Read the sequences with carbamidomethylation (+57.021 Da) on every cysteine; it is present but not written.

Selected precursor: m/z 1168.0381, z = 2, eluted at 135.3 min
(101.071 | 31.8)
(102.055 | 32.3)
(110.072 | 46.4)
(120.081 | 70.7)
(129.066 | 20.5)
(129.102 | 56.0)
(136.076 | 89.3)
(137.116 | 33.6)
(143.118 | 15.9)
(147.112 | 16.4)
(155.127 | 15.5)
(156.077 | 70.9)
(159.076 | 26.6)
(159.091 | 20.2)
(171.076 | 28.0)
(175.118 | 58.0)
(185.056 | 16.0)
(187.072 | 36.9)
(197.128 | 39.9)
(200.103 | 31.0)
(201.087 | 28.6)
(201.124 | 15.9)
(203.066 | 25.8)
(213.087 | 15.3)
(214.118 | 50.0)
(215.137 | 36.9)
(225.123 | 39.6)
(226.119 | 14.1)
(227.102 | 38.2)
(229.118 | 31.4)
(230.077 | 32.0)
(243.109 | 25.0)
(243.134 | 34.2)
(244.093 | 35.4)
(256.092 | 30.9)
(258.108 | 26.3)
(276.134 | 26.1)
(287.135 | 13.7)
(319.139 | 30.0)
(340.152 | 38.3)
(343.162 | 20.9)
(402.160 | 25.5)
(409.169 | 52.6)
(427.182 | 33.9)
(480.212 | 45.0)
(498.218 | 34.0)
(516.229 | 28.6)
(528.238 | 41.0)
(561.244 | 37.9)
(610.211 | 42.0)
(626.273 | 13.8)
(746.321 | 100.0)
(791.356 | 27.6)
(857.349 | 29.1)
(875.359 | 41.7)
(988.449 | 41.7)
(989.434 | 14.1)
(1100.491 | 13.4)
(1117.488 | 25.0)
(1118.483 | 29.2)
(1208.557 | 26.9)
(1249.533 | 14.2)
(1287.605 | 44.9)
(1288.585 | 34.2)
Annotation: y(1) +H at 156.08, y(2) +Y at 319.14, y(4) +NQ at 561.24, y(6) +GQ at 746.32, y(7) +E at 875.36, y(8) +L at 988.45, y(9) +E at 1117.49, y(11) +GL at 1287.61, b(2) +EL at 243.13, b(5) +DSA at 516.23, b(7) +QF at 791.36, y(7)-H2O at 857.35, b(2)-H2O at 225.12, b(3)-H2O at 340.15, b(4)-H2O at 427.18, b(5)-H2O at 498.22, b(6)-H2O at 626.27, a(1) at 102.06, a(2) at 215.14, internal SA at 159.08, internal DS-H2O at 185.06, internal EG at 187.07, internal AQ at 200.10, internal LD-CO at 201.12, internal DS at 203.07, internal LD at 229.12, internal QN at 243.11, internal QE at 258.11, internal QF at 276.13, internal SAQ at 287.14, internal DSAQ at 402.16, Imm-Q at 101.07, Imm-H at 110.07, Imm-F at 120.08, Imm-Y at 136.08, y(9) 13C at 1118.48
Best match: ELDSAQFQEGLELEGQNQYH 99%
Mods: none | Molecular formula: C100H147N27O38 | Mass error: +9.3 ppm | Cleavages seen: 11 of 19 | Protein match: Osmosensitive cation channel TMEM63C (TMEM63C, Q9P1W3) | Position in protein: 787-806 | Taxon: Homo sapiens | Neutral mass: 2334.062 Da | Order not shown by the fragments: E1-L2, D3-A5, Q6-F7, Q8-E9, G10-L11, G15-Q16, N17-Q18

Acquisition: In terms of species, the sample is from Homo sapiens. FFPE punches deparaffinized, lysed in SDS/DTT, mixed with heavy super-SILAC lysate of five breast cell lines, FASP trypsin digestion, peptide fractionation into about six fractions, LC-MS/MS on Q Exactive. Conditions of this sample: material: breast tumour tissue (FFPE) spiked with super-SILAC mix. The spectra were recorded with HCD fragmentation.